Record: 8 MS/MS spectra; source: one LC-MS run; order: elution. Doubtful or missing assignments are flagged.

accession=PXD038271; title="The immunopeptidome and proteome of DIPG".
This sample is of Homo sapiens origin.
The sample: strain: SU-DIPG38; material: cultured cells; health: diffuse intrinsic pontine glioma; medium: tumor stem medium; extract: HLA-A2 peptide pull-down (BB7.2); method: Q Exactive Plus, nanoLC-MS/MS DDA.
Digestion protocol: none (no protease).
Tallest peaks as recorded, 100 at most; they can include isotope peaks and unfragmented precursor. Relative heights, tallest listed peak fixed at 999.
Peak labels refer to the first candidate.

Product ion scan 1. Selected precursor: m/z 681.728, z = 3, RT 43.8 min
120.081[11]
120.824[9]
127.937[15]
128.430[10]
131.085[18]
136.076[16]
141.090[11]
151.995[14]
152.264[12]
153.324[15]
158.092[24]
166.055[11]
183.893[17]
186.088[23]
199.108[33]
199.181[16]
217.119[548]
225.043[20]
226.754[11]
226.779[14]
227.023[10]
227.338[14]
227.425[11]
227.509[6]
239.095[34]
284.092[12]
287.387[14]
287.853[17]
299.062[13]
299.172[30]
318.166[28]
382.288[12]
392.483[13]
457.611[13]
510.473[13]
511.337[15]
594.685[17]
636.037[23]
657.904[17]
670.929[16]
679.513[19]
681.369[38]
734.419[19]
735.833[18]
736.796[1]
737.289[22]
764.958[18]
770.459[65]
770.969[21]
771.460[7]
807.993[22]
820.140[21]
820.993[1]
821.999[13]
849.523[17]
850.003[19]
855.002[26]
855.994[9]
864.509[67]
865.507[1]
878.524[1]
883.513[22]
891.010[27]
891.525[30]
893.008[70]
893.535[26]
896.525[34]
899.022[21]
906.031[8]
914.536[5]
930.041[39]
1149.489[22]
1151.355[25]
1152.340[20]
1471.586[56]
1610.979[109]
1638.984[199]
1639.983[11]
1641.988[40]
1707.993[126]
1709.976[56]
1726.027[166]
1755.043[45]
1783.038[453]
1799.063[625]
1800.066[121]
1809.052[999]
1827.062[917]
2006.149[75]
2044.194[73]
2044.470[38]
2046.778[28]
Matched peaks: 136.076 Y immonium; 158.092 a2; 186.088 b2; 199.108 y2-H2O; 217.119 y2; 299.172 b3; 318.166 y3; 657.904 b11^2+; 770.459 b13^2+; 855.002 b15-NH3^2+; 1610.979 a14; 1638.984 b14; 1639.983 b14 M+1; 1707.993 b15-H2O; 1726.027 b15; 1799.063 a16; 1800.066 a16 M+1; 1809.052 b16-H2O; 1827.062 b16
Leading candidate: NALIVRYTRKVPQVSTPT
Reliability: high
PTMs: none
Formula: C91H155N27O26

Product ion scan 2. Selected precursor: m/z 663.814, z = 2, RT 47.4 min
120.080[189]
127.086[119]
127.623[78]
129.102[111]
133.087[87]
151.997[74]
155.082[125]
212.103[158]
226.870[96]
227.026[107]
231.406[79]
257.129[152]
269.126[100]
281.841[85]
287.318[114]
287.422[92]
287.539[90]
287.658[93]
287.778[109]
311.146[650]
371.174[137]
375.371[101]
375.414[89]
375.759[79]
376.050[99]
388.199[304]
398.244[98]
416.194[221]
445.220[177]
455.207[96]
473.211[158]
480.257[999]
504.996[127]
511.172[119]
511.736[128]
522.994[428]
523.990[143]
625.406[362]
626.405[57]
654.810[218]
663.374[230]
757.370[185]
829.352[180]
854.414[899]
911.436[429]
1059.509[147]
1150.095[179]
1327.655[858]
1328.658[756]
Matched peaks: 120.080 F immonium; 127.086 a2; 155.082 b2; 212.103 b3; 269.126 b4; 388.199 a5; 416.194 b5; 445.220 a6; 455.207 b6-H2O; 473.211 b6; 480.257 y5; 654.810 precursor-H2O^2+; 757.370 y8; 829.352 b10-H2O; 854.414 y9; 911.436 y10
Leading candidate: GPGGFGPGGYPGGIH
Reliability: very high
PTMs: none
Formula: C61H83N17O17

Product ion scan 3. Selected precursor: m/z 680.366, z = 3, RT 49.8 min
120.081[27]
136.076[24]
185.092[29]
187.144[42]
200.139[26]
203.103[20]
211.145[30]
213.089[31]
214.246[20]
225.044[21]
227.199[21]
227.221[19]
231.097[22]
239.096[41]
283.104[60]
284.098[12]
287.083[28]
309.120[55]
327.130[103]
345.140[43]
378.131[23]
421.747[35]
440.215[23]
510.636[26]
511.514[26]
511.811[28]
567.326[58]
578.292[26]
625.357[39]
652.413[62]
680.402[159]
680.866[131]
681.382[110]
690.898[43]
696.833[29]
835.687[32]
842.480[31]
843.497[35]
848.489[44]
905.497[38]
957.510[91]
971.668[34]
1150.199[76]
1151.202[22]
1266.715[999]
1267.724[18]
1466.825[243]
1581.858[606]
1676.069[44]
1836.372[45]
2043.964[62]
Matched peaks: 203.103 a2; 211.145 int(LP); 213.089 b2-H2O; 231.097 b2; 327.130 b3-H2O; 345.140 b3; 421.747 y7^2+; 440.215 b4-H2O; 842.480 y7; 957.510 y8; 1266.715 y11; 1267.724 y11 M+1; 1466.825 y13; 1581.858 y14
Leading candidate: ETNLDSLPLVDTHSKRTL
Reliability: high
PTMs: none
Formula: C87H147N25O31

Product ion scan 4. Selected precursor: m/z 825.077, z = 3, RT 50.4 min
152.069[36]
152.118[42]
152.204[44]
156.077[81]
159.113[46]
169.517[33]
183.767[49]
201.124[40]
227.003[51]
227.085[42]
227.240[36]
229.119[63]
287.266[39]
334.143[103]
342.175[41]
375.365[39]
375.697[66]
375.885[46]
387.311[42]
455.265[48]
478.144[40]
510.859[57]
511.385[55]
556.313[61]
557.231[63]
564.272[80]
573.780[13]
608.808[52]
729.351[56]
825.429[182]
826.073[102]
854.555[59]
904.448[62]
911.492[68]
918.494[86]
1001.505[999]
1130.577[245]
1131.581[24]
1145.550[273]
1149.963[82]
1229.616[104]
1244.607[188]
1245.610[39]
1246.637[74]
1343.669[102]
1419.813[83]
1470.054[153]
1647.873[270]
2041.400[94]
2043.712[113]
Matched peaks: 156.077 y1; 159.113 a2; 201.124 int(TV); 229.119 int(VE); 334.143 b3; 342.175 y3; 455.265 y4; 556.313 y5; 564.272 b11-H2O^2+; 904.448 y8; 1001.505 y9; 1145.550 b11; 1229.616 y11; 1244.607 b12; 1245.610 b12 M+1; 1343.669 b13
Leading candidate: SVM[+15.9949]PSPKVSDTVVEPYNATLSVH
Reliability: high
PTMs: oxidation on M3
Formula: C108H173N27O37S

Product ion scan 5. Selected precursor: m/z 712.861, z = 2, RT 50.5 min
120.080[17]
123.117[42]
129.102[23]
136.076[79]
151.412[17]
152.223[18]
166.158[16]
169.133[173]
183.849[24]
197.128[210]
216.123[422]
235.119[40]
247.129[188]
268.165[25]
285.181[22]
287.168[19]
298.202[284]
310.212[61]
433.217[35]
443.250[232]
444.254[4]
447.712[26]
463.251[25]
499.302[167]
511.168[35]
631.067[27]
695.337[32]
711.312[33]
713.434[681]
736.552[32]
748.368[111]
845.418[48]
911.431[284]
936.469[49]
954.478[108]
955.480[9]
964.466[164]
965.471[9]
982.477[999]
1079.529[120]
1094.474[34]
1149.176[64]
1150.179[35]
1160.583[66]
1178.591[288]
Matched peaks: 136.076 Y immonium; 169.133 int(PV-CO); 197.128 int(PV); 235.119 b2; 247.129 y2; 268.165 int(APV); 310.212 int(PVL); 443.250 y4; 444.254 y4 M+1; 447.712 b9-NH3^2+; 748.368 b8; 911.431 b9; 954.478 a10; 955.480 a10 M+1; 964.466 b10-H2O; 965.471 b10-H2O M+1; 982.477 b10; 1079.529 b11; 1160.583 b12-H2O; 1178.591 b12
Leading candidate: HPGQISAGYAPVLD
Reliability: high
PTMs: none
Formula: C64H97N17O20

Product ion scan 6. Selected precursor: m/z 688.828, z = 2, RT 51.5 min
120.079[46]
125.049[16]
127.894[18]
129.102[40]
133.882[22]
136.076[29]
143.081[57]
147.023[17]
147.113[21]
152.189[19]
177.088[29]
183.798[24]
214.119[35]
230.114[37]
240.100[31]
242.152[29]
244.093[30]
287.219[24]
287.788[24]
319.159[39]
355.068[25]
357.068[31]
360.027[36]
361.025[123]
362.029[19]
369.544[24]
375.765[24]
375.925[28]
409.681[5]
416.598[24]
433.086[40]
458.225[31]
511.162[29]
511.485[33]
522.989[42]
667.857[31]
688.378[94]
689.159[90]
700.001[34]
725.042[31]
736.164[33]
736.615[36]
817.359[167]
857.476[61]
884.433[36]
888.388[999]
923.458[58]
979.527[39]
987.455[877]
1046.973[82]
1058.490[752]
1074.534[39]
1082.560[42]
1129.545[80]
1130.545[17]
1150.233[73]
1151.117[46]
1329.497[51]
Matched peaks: 143.081 int(AA); 177.088 y2; 214.119 int(AAA); 230.114 y3-H2O; 242.152 int(AAV); 319.159 y4; 817.359 b7; 888.388 b8; 923.458 b9-CH4SO; 987.455 b9; 1058.490 b10; 1129.545 b11; 1130.545 b11 M+1
Leading candidate: [+42.0106]-M[+15.9949]EERAAAAVAAAAS
Reliability: high
PTMs: acetylation on the N-terminus and oxidation on M1
Formula: C55H93N17O22S

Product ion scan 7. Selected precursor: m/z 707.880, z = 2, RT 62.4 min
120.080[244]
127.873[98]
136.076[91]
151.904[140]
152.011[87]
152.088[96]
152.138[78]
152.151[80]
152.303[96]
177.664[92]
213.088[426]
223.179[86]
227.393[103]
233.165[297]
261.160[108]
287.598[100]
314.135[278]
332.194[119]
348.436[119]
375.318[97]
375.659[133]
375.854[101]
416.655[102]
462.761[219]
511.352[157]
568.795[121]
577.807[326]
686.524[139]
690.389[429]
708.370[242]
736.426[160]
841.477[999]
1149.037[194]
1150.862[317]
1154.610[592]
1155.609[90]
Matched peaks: 120.080 F immonium; 213.088 int(PD); 233.165 a2; 261.160 b2; 314.135 int(PDT); 332.194 y3; 462.761 y9-H2O^2+; 568.795 y11-H2O^2+; 577.807 y11^2+; 841.477 y8; 1154.610 b11; 1155.609 b11 M+1
Leading candidate: LFPDTPLALDANK
Reliability: moderate

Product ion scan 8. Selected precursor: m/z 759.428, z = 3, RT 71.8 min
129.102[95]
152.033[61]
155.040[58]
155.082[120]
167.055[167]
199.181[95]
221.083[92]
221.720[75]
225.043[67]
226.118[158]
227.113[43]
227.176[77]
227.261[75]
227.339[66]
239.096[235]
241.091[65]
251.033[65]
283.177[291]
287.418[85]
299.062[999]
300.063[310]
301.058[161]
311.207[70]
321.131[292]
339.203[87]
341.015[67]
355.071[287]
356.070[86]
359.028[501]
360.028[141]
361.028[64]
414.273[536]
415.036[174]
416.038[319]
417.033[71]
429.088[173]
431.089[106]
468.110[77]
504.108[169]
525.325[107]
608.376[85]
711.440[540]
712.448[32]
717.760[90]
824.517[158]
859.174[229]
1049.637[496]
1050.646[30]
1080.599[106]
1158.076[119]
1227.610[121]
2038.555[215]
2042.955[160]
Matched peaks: 199.181 a2; 226.118 int(PGA); 227.176 b2; 283.177 int(PGK); 339.203 int(PGAL); 414.273 y4; 525.325 y11^2+; 608.376 b6; 711.440 y7; 712.448 y7 M+1; 824.517 y8; 1049.637 y11; 1050.646 y11 M+1; 1080.599 b12
Leading candidate: ILLGPNTGLSGGM[+15.9949]PGALPSLPGKI
Reliability: high
PTMs: oxidation on M13
Formula: C102H174N26O30S